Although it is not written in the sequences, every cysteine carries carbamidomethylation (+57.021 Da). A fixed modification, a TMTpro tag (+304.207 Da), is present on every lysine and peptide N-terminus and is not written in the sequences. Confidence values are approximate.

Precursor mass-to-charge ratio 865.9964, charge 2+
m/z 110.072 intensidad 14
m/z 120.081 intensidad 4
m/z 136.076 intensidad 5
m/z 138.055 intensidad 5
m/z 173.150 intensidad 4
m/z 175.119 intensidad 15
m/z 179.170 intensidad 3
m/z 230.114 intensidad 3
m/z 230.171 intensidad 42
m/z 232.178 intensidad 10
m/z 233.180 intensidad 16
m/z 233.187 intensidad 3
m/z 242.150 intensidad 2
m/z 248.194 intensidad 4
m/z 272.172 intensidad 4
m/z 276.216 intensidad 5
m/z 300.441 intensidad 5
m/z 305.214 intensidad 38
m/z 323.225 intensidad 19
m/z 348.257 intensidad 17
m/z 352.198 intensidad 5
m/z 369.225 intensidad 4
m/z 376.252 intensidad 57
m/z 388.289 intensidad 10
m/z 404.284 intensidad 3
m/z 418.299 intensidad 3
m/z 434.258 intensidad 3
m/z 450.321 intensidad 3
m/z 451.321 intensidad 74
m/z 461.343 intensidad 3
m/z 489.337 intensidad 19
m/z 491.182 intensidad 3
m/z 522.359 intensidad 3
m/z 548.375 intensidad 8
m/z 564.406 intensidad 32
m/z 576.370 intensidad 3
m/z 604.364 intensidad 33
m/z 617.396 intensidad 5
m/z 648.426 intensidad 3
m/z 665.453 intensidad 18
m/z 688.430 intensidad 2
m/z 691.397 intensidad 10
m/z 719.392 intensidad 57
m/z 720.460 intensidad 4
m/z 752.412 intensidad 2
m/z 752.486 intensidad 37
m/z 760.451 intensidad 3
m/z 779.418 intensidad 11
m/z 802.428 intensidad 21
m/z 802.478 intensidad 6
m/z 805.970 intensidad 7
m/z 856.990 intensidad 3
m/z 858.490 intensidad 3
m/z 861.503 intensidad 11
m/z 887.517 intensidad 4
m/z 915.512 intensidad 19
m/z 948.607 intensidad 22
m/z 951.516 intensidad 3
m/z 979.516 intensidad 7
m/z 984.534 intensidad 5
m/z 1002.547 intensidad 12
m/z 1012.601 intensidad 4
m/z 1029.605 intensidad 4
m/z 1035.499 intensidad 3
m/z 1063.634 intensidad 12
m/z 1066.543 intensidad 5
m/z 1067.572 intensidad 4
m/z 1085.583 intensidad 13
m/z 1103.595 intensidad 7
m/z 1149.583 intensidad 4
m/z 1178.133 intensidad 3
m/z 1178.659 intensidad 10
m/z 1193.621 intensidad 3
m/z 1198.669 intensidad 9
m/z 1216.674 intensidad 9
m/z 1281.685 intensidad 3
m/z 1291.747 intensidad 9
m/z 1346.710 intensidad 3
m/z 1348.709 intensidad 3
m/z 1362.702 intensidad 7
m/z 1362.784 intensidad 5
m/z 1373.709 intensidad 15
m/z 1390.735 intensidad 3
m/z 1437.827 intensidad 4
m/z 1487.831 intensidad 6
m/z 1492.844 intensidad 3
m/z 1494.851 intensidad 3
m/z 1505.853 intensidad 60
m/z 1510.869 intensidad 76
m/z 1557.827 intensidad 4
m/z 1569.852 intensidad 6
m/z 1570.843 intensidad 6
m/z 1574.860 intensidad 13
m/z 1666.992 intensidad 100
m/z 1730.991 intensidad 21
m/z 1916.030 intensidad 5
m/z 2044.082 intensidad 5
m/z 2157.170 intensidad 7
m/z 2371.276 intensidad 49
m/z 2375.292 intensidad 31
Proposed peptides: {"ALDDM[+15.9949]ISTLK": "high, 99%"}
Mods: oxidation on M5 | Error: +0.1 ppm | Explained intensity: 44% | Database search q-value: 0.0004 | Species: Homo sapiens | Precursor neutral mass: 1729.978 Da | Residues whose order the peaks leave open: M5-I6
Peaks accounted for:
305.214,whole tag
348.257,a1
376.252,b1
451.321,y1
461.343,a2
489.337,b2
491.182,internal LDDM[+15.9949]
564.406,y2
576.370,a3
604.364,b3
648.426,y3-17
665.453,y3
691.397,a4
719.392,b4
752.486,y4
802.428,b5-64
856.990,precursor-18(2+)
915.512,b6-64
948.607,y6-64
951.516,a6
979.516,b6
1002.547,b7-64
1012.601,y6
1063.634,y7-64
1066.543,b7
1103.595,b8-64
1149.583,b8-18
1178.659,y8-64
1216.674,b9-64
1291.747,y9-64
1730.991,precursor

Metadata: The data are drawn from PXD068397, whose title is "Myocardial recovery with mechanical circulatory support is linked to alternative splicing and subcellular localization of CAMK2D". Origin (species): Homo sapiens. Protein digestion was performed with trypsin. These spectra were measured on Q Exactive HF-X. The software merged each recognised isotope cluster into one peak at charge 1.